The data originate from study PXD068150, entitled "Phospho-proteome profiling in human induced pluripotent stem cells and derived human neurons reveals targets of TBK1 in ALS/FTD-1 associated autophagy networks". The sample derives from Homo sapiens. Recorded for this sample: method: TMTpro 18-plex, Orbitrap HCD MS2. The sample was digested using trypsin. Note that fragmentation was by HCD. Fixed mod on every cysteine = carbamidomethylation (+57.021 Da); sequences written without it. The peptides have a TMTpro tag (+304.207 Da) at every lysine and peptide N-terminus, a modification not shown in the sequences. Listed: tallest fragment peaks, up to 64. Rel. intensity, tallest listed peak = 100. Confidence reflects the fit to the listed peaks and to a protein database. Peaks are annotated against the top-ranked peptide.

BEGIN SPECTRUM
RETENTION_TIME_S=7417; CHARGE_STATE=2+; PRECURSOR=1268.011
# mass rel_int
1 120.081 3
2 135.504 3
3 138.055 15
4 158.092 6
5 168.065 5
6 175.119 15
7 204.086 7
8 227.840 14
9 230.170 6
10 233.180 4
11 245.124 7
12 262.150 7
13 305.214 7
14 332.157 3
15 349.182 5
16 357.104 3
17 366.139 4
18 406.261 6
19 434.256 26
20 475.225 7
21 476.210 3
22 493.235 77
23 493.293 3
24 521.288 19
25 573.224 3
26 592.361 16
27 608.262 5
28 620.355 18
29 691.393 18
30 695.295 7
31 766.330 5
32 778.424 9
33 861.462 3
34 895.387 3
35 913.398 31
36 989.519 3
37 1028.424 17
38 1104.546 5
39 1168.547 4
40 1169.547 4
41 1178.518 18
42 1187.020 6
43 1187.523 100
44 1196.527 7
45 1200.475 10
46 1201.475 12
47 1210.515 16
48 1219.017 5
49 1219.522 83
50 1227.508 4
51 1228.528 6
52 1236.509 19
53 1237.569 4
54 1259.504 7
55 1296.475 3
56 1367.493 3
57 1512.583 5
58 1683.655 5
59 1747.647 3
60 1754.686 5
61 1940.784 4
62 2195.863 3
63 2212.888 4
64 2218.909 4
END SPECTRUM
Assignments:
mz,ion
175.119,y1
262.150,y2
349.182,y3
493.235,y5
608.262,y6
695.295,y7
766.330,y8
913.398,y9
1028.424,y10
1200.475,y12
434.256,b1
521.288,b2
620.355,b3
691.393,b4
778.424,b5
1168.547,b9
158.092,y1-NH3
245.124,y2-NH3
332.157,y3-NH3
475.225,y5-H2O
476.210,y5-NH3
895.387,y9-H2O
1512.583,y16-H3PO4
861.462,b6-CH4SO
989.519,b8-CH4SO
1104.546,b9-CH4SO
1237.569,b10-H3PO4
406.261,a1
493.293,a2
592.361,a3
1219.017,parent-H3PO4++
1259.504,parent-NH3++
120.081,F immonium
305.214,whole tag
1169.547,b9 13C
1201.475,y12 13C
Possible identities:
#1 ESVASM[Oxidation]GADS[Phospho]GDDFASDGSSSR, confident, 99%
Modifications: oxidation on M6 and phosphorylation on S10
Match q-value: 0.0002
Protein's organism: Homo sapiens
Neutral mass: 2534.007 Da